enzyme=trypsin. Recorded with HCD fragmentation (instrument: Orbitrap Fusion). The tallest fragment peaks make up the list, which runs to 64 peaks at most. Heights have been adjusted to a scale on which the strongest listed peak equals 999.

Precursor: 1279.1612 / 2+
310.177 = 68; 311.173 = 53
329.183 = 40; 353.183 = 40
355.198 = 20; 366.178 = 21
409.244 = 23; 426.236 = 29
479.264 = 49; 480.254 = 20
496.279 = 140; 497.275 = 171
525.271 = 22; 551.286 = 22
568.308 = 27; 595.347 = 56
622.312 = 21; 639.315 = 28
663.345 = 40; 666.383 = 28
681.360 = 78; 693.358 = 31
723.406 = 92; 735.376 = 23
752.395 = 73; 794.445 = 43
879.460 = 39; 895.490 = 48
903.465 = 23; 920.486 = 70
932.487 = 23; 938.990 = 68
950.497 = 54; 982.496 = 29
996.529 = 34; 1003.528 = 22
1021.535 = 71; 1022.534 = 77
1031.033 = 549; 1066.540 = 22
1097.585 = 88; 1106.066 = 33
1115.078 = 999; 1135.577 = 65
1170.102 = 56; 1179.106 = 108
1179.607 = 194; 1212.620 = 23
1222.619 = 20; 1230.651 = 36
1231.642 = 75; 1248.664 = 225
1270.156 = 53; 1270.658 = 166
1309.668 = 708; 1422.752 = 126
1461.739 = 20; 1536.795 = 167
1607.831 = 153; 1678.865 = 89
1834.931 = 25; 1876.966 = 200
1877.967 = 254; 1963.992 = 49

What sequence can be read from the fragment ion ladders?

The 2+ precursor at m/z 1279.1612 corresponds to a neutral mass of 2556.308 Da.

Starting from water plus a proton (19.018), the y series reads from the C-terminus:
y2 310.177: +291.159 = possibly K + Y
y3 409.244: +99.067 = V
y4 496.279: +87.035 = S
y5 595.347: +99.068 = V
y6 666.383: +71.036 = A
y7 723.406: +57.023 = G
y8 794.445: +71.039 = A
y9 895.490: +101.045 = T
y10 996.529: +101.039 = T
y11 1097.585: +101.056 = T
y12 1212.620: +115.035 = D
y13 1309.668: +97.048 = P
y14 1422.752: +113.084 = L/I
y15 1536.795: +114.043 = N
y16 1607.831: +71.036 = A
y17 1678.865: +71.034 = A
y19 1876.966: +198.101 = possibly P + T
y20 1963.992: +87.026 = S
Last y ion to whole peptide (MH+): 593.32 = residues not identified by this step

b series (read from the N-terminus; start 1.007, a proton):
b ion 329.183: +328.176 = residues not identified by this step
b ion 426.236: +97.053 = P
b ion 497.275: +71.039 = A
b ion 681.360: +184.085 = possibly P + S
b ion 879.460: +198.100 = possibly P + T
b ion 950.497: +71.037 = A
b ion 1021.535: +71.038 = A
b ion 1135.577: +114.042 = N
b ion 1248.664: +113.087 = L/I
b ion 1834.931: +586.267 = residues not identified by this step

Across the two ladders, b 497.275 to the complement of y 1963.992: 97.06 = P

The steps fix <328.176>PAPS<198.100>AANLPDTTTAGAVSV<291.159>, where a mass stands for residues that they leave open. Mass does not tell L from I, so L stands for either.

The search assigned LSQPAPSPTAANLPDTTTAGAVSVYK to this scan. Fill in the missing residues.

The gap of 328.176 is LSQ, calculated 328.175.
The gap of 198.100 is PT, calculated 198.100.
The gap of 291.159 is YK, calculated 291.158.
Peptide mass: 2556.307 Da (calculated).

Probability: 99%
Fragment matches:
y2: 310.177
y3: 409.244
y4: 496.279
y5: 595.347
y6: 666.383
y7: 723.406
y8: 794.445
y9: 895.490
y10: 996.529
y11: 1097.585
y12: 1212.620
y13: 1309.668
y14: 1422.752
y15: 1536.795
y16: 1607.831
y17: 1678.865
y19: 1876.966
y19++: 938.990
y20: 1963.992
y20++: 982.496
y21++: 1031.033
y22++: 1066.540
y23++: 1115.078
y24++: 1179.106
y25++: 1222.619
b3: 329.183
b4: 426.236
b5: 497.275
b7: 681.360
b9: 879.460
b10: 950.497
b11: 1021.535
b12: 1135.577
b13: 1248.664
b19: 1834.931
y23-H2O++: 1106.066
y24-H2O++: 1170.102
b3-H2O: 311.173
b5-H2O: 479.264
b7-H2O: 663.345
b10-H2O: 932.487
b11-H2O: 1003.528
b13-H2O: 1230.651
b13-NH3: 1231.642
precursor-H2O++: 1270.156
precursor-NH3++: 1270.658
internal-PAPS: 353.183
internal-PSPTAA: 525.271
internal-PAPSPT: 551.286
internal-PTAANL: 568.308
b11 13C: 1022.534
y24++ 13C: 1179.607
y19 13C: 1877.967